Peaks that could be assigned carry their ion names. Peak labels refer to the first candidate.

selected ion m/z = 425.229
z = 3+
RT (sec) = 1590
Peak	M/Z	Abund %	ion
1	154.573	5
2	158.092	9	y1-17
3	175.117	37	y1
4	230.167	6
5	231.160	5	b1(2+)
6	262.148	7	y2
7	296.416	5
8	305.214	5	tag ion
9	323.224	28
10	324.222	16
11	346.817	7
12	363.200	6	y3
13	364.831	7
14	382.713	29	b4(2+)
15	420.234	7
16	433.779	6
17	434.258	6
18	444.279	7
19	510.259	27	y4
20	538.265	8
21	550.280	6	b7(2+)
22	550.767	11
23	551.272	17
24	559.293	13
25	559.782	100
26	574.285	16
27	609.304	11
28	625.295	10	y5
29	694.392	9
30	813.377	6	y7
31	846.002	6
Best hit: (tmtpro)-RSTDFTSR
Confidence: 0.99
Mods: a TMTpro tag on the N-terminus; Molecular formula: C47[13C]7H89N15[15N]2O18; Monoisotopic mass: 1272.6747 Da; Cleavages seen: 6 of 7; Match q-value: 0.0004; Neutral mass: 1272.665 Da

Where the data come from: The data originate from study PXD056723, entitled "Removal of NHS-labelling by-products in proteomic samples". The study's record names Homo sapiens and Bos taurus. Experimental condition: strain: Expi293; material: cell line tryptic peptides; treatment: Tris quench. Peptides were generated by digestion with trypsin. Run on Orbitrap Ascend, fragmented with HCD.